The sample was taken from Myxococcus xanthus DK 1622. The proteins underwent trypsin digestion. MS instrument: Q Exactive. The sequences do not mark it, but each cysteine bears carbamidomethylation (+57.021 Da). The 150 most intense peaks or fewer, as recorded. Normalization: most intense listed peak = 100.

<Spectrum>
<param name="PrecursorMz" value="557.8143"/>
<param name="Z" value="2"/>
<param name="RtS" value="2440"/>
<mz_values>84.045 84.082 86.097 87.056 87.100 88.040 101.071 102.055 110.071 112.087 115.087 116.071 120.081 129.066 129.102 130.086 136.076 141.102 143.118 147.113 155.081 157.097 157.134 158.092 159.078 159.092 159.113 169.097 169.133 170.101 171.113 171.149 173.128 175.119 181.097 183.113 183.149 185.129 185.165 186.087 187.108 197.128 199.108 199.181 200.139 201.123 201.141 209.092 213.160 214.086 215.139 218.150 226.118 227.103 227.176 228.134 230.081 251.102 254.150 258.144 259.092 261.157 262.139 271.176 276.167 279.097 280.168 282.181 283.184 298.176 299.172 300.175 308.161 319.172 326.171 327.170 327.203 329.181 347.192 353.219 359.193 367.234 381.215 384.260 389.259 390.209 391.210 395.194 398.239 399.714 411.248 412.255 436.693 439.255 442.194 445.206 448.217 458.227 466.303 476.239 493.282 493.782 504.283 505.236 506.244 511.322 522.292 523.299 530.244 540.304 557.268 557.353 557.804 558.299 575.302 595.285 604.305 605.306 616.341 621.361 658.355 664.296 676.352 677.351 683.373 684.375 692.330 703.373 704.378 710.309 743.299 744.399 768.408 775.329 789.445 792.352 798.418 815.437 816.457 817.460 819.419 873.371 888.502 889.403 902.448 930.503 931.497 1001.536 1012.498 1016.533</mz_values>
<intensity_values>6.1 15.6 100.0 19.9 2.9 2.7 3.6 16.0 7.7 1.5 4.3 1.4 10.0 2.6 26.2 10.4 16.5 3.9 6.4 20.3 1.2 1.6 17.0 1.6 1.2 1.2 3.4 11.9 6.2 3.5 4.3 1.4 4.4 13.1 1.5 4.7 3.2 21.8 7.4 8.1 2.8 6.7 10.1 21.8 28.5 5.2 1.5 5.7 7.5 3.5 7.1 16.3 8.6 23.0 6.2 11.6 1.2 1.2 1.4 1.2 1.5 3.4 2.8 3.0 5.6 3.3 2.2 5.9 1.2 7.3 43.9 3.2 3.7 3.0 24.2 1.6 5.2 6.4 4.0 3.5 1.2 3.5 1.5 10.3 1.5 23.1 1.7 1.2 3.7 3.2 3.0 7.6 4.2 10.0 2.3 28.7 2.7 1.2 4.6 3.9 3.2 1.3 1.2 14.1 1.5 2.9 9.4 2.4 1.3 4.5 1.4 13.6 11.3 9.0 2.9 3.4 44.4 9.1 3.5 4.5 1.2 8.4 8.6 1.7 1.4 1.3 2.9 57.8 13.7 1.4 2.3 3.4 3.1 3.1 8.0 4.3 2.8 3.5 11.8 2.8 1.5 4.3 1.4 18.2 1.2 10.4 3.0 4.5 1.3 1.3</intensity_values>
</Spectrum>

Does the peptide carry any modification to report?
Modifications to report: none.

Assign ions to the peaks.
175.12 -> y1; 319.17 -> y3; 390.21 -> y4; 505.24 -> y5; 604.31 -> y6; 703.37 -> y7; 816.46 -> y8; 930.50 -> y9; 1001.54 -> y10; 185.13 -> b2; 299.17 -> b3; 412.26 -> b4; 511.32 -> b5; 158.09 -> y1-NH3; 157.13 -> a2; 271.18 -> a3; 384.26 -> a4; 327.20 -> NIV internal; 398.24 -> ANIV internal; 86.10 -> imm(L/I); 87.06 -> imm(N); 88.04 -> imm(D); 112.09 -> imm(R-NH3); 87.10 -> imm(L/I) iso1; 300.18 -> b3 iso1; 391.21 -> y4 iso1; 506.24 -> y5 iso1; 605.31 -> y6 iso1; 704.38 -> y7 iso1; 817.46 -> y8 iso1

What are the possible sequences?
{"LANIVVDASGR": 0.99}

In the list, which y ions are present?
y1, y3, y4, y5, y6, y7, y8, y9 and y10.

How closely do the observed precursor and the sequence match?
The error is -0.2 ppm, given a calculated m/z of 557.8144.

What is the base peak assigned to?
Ion imm(L/I) is the peak at m/z 86.097: the immonium ion of leucine or isoleucine.

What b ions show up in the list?
b2, b3, b4 and b5.